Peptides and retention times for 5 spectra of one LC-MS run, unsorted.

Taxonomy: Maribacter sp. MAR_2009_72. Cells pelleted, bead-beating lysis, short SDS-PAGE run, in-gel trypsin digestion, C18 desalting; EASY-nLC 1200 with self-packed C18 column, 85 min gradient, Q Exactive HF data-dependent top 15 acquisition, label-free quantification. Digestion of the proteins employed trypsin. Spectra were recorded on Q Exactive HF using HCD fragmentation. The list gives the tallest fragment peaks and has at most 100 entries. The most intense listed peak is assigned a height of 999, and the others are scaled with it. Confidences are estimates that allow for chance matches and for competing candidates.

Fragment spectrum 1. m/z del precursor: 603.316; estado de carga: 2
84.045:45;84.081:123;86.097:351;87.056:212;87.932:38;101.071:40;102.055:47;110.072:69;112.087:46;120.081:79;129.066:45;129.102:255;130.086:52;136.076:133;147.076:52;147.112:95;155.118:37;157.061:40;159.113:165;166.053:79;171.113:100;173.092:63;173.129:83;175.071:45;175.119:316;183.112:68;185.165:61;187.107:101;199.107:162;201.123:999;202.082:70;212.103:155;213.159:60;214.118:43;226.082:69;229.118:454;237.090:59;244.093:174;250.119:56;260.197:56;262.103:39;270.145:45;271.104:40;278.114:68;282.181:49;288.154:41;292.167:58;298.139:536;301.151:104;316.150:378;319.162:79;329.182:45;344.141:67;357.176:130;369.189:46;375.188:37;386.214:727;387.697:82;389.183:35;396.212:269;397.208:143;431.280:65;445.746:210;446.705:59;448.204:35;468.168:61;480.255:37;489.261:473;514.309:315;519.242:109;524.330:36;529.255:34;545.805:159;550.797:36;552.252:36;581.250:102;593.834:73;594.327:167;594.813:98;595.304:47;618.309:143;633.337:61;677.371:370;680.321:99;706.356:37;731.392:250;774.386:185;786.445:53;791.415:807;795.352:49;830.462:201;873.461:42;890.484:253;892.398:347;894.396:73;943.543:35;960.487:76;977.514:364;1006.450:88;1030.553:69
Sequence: DLSVNYKPNR (confidence 99%)
Fragment ions:
84.08,imm K-NH3
86.10,imm L/I
87.06,imm N
112.09,imm R-NH3
136.08,imm Y
159.11,SV-CO internal
175.12,y1
187.11,SV internal
201.12,a2
212.10,PN internal
214.12,VN internal
229.12,b2
250.12,NY-CO internal
278.11,NY internal
288.15,a3
292.17,YK internal
298.14,b3-H2O
301.15,SVN internal
316.15,b3
369.19,y3-NH3
386.21,y3
387.70,y6-NH3(2+)
396.21,y6(2+)
397.21,b4-H2O
445.75,y7(2+)
480.26,y8-H2O(2+)
489.26,y8(2+)
514.31,y4
545.81,y9(2+)
677.37,y5
774.39,y6-NH3
791.42,y6
873.46,y7-NH3
890.48,y7
960.49,y8-NH3
977.51,y8
Eluted at 38.2 min

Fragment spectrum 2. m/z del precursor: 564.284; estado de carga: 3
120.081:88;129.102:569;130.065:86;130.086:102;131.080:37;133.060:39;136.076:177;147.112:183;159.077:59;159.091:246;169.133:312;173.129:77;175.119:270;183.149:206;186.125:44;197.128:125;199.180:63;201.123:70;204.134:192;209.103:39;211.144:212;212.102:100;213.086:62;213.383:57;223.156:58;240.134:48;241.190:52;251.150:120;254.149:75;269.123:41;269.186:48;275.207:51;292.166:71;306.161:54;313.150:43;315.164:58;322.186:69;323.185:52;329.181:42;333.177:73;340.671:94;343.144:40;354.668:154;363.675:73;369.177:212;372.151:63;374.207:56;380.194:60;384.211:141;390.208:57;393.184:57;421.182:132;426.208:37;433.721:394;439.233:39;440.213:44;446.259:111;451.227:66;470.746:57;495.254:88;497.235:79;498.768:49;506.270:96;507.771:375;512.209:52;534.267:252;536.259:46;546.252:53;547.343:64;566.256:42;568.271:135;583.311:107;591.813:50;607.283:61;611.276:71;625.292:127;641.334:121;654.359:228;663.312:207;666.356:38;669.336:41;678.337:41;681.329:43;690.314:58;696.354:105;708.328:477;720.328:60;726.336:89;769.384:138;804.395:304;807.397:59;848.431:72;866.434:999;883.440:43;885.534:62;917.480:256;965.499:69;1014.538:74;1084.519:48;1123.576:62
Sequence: PVGDAGAGTVPDAHIEGK (confidence 99%)
Fragment ions:
129.10,y1-H2O
130.09,y1-NH3
147.11,y1
169.13,a2
186.13,y2-H2O
197.13,b2
204.13,y2
254.15,b3
292.17,y5(2+)
315.16,y3-H2O
322.19,AHI internal
329.18,AGTV internal
333.18,y3
369.18,b4
380.19,HIE internal
421.18,PDAH internal
433.72,y8(2+)
440.21,b5
446.26,y4
451.23,AHIE internal
497.24,b6
534.27,PDAHI internal
568.27,b7
583.31,y5
607.28,b8-H2O
625.29,b8
654.36,y6
663.31,PDAHIE internal
708.33,b9-H2O
726.34,b9
769.38,y7
807.40,b10-H2O
848.43,y8-H2O
866.43,y8
965.50,y9
1123.58,y11
Eluted at 32.5 min

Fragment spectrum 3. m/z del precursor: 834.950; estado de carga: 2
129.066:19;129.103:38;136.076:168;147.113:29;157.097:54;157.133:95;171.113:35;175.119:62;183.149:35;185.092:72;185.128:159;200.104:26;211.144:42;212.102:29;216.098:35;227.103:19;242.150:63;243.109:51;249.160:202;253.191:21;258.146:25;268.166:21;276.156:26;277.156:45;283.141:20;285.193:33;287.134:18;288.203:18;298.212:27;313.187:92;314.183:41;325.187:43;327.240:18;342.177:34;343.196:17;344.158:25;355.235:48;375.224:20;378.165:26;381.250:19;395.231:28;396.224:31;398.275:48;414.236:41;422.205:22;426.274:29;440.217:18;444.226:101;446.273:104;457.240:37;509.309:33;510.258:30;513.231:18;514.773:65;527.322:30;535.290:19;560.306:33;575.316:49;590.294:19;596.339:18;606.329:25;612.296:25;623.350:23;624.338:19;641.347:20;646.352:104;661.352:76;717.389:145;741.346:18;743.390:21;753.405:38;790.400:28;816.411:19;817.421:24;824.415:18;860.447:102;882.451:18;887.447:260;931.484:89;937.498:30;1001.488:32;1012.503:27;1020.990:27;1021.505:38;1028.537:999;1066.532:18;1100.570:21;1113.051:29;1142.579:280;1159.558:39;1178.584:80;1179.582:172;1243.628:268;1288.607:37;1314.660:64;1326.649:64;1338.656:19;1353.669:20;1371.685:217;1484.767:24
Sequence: ALIGATNPAE[+14.0157]AAEGTIR (confidence 90%)
Fragment ions:
129.07,GA internal
157.13,a2
171.11,IG internal
175.12,y1
185.13,b2
212.10,NP internal
216.10,TN internal
242.15,IGA internal
283.14,NPA internal
287.13,ATN internal
288.20,y2
298.21,b3
327.24,a4
343.20,IGAT internal
344.16,GATN internal
355.24,b4
398.28,a5
426.27,b5
446.27,y4
457.24,y9-H2O(2+)
509.31,b6-H2O
514.77,y10(2+)
527.32,b6
575.32,y5
623.35,b7-H2O
624.34,b7-NH3
646.35,y6
717.39,y7
860.45,y8
931.48,y9
1028.54,y10
1142.58,y11
1243.63,y12
1314.66,y13
1353.67,y14-H2O
1371.69,y14
1484.77,y15
Eluted at 48.1 min

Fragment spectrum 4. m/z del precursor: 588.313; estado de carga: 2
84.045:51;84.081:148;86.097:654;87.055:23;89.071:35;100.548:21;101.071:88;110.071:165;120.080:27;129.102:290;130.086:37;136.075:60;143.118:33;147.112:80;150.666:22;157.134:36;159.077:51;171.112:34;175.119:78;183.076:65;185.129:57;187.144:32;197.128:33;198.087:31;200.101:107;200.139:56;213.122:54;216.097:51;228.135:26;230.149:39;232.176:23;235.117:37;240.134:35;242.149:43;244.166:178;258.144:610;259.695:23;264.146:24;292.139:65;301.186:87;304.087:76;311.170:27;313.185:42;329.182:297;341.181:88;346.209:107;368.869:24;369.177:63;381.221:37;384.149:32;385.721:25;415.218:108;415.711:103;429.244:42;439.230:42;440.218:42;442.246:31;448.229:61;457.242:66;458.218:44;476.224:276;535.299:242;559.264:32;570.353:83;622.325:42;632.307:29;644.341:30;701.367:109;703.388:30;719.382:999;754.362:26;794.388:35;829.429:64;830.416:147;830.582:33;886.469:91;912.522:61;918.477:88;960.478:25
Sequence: SGLAQPSPGHPK (confidence 99%)
Fragment ions:
84.05,imm Q-NH3
84.08,imm K-NH3
86.10,imm L/I
101.07,imm Q
110.07,imm H
129.10,y1-H2O
130.09,y1-NH3
143.12,GL-CO internal
147.11,y1
157.13,LA-CO internal
171.11,GL internal
185.13,LA internal
200.10,AQ internal
230.15,a3
235.12,HP internal
240.13,b3-H2O
242.15,GLA internal
244.17,y2
258.14,b3
292.14,PGH internal
301.19,a4
311.17,b4-H2O
313.19,LAQ internal
329.18,b4
381.22,y3
415.22,y8-H2O(2+)
415.71,y8-NH3(2+)
429.24,a5
439.23,b5-H2O
440.22,b5-NH3
457.24,b5
458.22,b10-NH3(2+)
476.22,PSPGH internal
535.30,y5
622.33,y6
701.37,y7-H2O
719.38,y7
829.43,y8-H2O
830.42,y8-NH3
918.48,y9
Eluted at 29.0 min

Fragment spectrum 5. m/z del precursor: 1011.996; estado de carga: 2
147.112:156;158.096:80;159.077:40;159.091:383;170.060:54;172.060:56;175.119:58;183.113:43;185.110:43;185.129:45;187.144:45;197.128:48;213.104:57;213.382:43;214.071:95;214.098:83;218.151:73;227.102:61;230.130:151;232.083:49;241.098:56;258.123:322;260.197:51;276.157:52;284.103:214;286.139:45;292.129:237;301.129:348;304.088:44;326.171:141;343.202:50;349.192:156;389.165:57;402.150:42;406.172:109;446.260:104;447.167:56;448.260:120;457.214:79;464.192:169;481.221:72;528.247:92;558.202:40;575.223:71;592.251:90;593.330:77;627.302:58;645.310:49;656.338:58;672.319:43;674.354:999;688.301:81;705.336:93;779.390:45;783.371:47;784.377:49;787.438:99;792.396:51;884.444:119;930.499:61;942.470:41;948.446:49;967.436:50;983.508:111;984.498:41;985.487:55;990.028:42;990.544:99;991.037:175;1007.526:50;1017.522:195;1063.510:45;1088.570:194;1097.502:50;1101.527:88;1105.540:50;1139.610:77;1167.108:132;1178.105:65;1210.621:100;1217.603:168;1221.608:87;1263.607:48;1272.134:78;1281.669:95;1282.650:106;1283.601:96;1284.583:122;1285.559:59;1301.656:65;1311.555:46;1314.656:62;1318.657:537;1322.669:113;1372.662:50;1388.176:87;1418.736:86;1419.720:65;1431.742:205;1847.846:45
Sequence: WNYQITEASE[+14.0157]IPEVMAK (confidence 90%)
Fragment ions:
147.11,y1
159.08,AS internal
159.09,imm W
218.15,y2
227.10,PE internal
284.10,b2-NH3
292.13,YQ internal
301.13,b2
326.17,PEV internal
349.19,y3
389.17,TEAS internal
406.17,NYQ internal
447.17,b3-NH3
448.26,y4
457.21,PEVM internal
464.19,b3
528.25,PEVMA internal
575.22,b4-NH3
592.25,b4
656.34,y6-H2O
674.35,y6
688.30,b5-NH3
705.34,b5
787.44,y7
930.50,y8
1017.52,y9
1088.57,y10
1217.60,y11
1318.66,y12
1431.74,y13
Eluted at 66.2 min